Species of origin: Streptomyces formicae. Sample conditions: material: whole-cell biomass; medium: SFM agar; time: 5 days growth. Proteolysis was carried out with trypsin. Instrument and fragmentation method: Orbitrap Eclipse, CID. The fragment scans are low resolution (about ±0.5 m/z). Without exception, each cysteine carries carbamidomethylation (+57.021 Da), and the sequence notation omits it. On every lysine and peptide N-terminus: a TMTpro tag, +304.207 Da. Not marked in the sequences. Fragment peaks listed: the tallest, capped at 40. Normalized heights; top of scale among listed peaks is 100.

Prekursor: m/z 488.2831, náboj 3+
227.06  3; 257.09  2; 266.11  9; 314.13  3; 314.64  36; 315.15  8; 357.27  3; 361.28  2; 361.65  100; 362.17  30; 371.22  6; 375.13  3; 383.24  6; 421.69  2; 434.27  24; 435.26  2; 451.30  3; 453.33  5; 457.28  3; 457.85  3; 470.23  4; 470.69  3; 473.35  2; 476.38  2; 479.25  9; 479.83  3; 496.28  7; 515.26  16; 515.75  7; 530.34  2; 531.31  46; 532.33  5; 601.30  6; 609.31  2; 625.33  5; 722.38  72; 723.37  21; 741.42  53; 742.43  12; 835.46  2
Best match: EPPLPEIHAR (0.99)
Molecular formula: C60[13C]7H108N16[15N]2O18
Theoretical neutral mass: 1461.8265 Da
Error: +0.7 ppm
Bonds covered: 7 of 9
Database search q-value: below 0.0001
Organism: Streptomyces formicae
Neutral mass: 1461.827 Da
Fragment matches: 383.24 (y3), 496.28 (y4), 625.33 (y5), 722.38 (y6), 361.65 (y6 2+), 835.46 (y7), 515.26 (y9 2+), 434.27 (b1), 531.31 (b2), 266.11 (b2 2+), 314.64 (b3 2+), 741.42 (b4), 479.25 (y4-NH3), 435.26 (b1 iso1), 532.33 (b2 iso1), 723.37 (y6 iso1), 742.43 (b4 iso1)